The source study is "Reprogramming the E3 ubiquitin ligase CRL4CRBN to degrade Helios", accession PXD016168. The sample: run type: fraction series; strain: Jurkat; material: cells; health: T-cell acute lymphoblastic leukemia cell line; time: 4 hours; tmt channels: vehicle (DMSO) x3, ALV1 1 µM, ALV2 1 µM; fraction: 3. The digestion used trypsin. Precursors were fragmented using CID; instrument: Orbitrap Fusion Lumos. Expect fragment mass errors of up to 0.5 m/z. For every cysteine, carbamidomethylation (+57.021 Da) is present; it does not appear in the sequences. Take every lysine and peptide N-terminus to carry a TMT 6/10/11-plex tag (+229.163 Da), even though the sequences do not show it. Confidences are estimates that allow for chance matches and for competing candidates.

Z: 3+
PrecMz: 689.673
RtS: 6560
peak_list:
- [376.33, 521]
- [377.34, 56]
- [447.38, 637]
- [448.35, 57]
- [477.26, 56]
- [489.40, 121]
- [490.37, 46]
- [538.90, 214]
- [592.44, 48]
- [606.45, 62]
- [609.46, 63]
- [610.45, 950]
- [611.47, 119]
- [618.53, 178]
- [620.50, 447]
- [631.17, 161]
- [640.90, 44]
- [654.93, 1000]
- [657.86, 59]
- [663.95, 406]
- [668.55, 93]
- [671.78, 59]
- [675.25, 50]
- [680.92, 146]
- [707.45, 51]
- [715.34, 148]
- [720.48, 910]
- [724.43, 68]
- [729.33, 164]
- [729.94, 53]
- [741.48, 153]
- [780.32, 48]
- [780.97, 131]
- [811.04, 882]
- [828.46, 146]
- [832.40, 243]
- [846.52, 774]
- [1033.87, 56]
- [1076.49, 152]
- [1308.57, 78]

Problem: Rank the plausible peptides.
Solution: LMNEDPM[+15.9949]YSMYAK - 95%

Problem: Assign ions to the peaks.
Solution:
* 376.33 = y1
* 377.34 = y1 iso1
* 447.38 = y2
* 448.35 = y2 iso1
* 538.90 = b7(2+)
* 592.44 = y3-18
* 609.46 = y8-18(2+)
* 610.45 = y3
* 611.47 = y3 iso1
* 618.53 = y8(2+)
* 620.50 = b8(2+)
* 654.93 = b9-18(2+)
* 663.95 = b9(2+)
* 720.48 = b10-18(2+)
* 724.43 = y4-17
* 729.33 = b10(2+)
* 741.48 = y4
* 811.04 = b11(2+)
* 828.46 = y5
* 832.40 = b5
* 846.52 = b12(2+)
* 1076.49 = b7
* 1308.57 = b9-18

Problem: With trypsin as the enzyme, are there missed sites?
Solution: No.